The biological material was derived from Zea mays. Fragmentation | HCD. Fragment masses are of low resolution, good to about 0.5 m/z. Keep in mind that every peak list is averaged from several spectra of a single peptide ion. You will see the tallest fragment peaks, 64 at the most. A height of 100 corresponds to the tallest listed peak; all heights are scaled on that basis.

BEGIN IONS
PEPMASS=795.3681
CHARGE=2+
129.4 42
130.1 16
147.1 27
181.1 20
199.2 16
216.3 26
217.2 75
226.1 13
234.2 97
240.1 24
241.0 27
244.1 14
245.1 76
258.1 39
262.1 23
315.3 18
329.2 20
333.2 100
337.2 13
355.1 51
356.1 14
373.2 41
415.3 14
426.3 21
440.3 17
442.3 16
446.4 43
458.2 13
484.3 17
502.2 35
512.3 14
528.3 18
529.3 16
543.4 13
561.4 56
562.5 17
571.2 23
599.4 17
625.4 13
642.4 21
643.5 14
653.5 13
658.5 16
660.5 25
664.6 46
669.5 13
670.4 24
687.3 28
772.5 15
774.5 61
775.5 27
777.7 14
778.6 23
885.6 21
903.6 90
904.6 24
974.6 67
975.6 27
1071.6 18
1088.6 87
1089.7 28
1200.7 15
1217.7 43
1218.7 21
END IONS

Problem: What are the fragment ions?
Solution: {"y1 +K": 147.1, "y2 +S": 234.2, "y3 +V": 333.2, "y4 +I": 446.4, "y5 +D": 561.4, "y6 +V": 660.5, "y7 +N": 774.5, "y8 +E": 903.6, "y9 +A": 974.6, "y10 +N": 1088.6, "y11 +E": 1217.7, "b2 +DE": 245.1, "b3 +Q": 373.2, "b4 +E": 502.2, "b6 +NA": 687.3, "y1-NH3": 130.1, "y3-H2O": 315.3, "y5-H2O": 543.4, "y6-H2O": 642.4, "y10-NH3": 1071.6, "b3-H2O": 355.1, "b4-H2O": 484.3, "a2": 217.2, "y5 iso1": 562.5, "y7 iso1": 775.5, "y8 iso1": 904.6, "y9 iso1": 975.6, "y10 iso1": 1089.7, "y11 iso1": 1218.7}

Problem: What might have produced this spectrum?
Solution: DEQENAENVDIVSK (confidence 99%)